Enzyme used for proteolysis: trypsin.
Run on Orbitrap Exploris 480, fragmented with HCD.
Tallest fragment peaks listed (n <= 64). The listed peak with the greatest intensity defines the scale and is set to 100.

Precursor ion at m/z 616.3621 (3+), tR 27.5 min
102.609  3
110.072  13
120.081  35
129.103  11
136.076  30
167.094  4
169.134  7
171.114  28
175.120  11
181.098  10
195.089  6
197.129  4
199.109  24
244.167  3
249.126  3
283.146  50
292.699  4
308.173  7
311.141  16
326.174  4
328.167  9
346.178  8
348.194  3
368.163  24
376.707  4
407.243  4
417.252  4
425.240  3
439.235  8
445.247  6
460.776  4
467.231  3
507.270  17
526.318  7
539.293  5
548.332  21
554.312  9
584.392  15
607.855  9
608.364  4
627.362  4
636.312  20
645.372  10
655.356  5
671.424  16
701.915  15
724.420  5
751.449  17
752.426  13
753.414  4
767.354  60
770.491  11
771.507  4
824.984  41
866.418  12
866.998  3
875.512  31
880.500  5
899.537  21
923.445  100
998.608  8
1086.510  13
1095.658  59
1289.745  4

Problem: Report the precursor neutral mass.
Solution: The value is 1846.064 Da, the product of (m/z − 1.00728) and 3.

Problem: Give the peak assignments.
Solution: y1 +R (175.12), y5 (584.39), y5^2 (292.70), y6 +S (671.42), y7 +V (770.49), y8 +E (899.54), y9 +V (998.61), y10 +P (1095.66), y10^2 (548.33), y12 +GH (1289.75), y12^2 (645.37), y13^2 +I (701.92), y14^2 +V (751.45), y15^2 +F (824.98), y16^2 +T (875.51), b2 +PT (199.11), b3 +F (346.18), b4 +V (445.25), b7^2 +IGH (376.71), b8^2 +P (425.24), b10^2 +VE (539.29), y11-18^2 (607.86), y16-17^2 (867.00), b2-18 (181.10), b3-18 (328.17), a2 (171.11), a4 (417.25), internal GH-28 (167.09), internal PV-28 (169.13), internal GH (195.09), internal PV (197.13), internal TF (249.13), internal IGH (308.17), internal PVE (326.17), internal TFV (348.19), internal VIGH (407.24), imm H (110.07), imm F (120.08)

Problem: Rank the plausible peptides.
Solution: PTFVIGHPVEVSPLAKR (0.99)

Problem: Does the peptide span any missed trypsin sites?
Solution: Yes; the enzyme missed 1, after K16.

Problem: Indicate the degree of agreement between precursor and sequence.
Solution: Calculation gives m/z 616.3561, hence an error of +9.7 ppm.

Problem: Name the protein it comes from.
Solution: Lysine--tRNA ligase (lysS, A0A8S0W1U6), residues 368 to 384.

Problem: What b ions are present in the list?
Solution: b2, b3, b4, b7, b8 and b10.